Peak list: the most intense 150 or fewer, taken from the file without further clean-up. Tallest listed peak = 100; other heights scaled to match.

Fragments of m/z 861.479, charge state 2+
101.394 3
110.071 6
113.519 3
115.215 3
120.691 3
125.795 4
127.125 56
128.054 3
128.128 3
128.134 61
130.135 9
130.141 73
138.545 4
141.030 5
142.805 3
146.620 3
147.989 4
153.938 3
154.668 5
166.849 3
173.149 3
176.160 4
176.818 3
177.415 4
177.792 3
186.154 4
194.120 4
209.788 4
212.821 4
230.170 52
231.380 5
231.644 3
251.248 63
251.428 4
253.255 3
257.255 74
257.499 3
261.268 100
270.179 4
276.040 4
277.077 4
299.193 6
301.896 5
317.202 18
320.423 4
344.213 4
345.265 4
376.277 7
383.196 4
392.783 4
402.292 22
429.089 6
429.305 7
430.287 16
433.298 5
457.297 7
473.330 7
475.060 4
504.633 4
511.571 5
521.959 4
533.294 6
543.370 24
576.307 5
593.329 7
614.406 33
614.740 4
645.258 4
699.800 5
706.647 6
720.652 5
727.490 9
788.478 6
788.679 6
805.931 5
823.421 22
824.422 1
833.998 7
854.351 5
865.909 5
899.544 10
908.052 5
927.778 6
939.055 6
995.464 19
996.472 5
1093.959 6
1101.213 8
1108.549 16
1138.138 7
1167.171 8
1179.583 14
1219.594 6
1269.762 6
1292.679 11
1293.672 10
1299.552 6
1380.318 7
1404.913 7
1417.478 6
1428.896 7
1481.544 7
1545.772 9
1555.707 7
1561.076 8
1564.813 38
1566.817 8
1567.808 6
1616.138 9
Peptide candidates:
1) (tmt)-SILALGDTEC(cam)GK(tmt), probability 99%
Elemental formula: C68[13C]8H130N16[15N]2O24S | Calculated mass: 1720.9435 Da | Explained intensity: 43% | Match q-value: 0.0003
Fragment assignments: 376.277 = y1+, 433.298 = y2+, 593.329 = y3+, 823.421 = y5+, 995.464 = y7+, 1108.549 = y8+, 1179.583 = y9+, 1292.679 = y10+, 317.202 = b1+, 430.287 = b2+, 543.370 = b3+, 614.406 = b4+, 727.490 = b5+, 899.544 = b7+, 576.307 = y3-NH3+, 402.292 = a2+, 230.170 = cleaved tag, 127.125 = reporter ion, 128.128 = reporter ion, 128.134 = reporter ion, 130.135 = reporter ion, 130.141 = reporter ion, 824.422 = y5+ isotope, 996.472 = y7+ isotope, 1293.672 = y10+ isotope

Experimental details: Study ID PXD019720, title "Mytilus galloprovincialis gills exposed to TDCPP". Sample: Mytilus galloprovincialis. Experimental condition: run type: fraction series; material: gills; mixed conditions: control, solvent control (acetone) and TDCPP 10 µg/L at 7 and 28 days; extract: high pH reversed-phase peptide fraction; fraction: fraction 5. The enzyme used for digestion was trypsin. The mass spectrometer was LTQ Orbitrap Elite.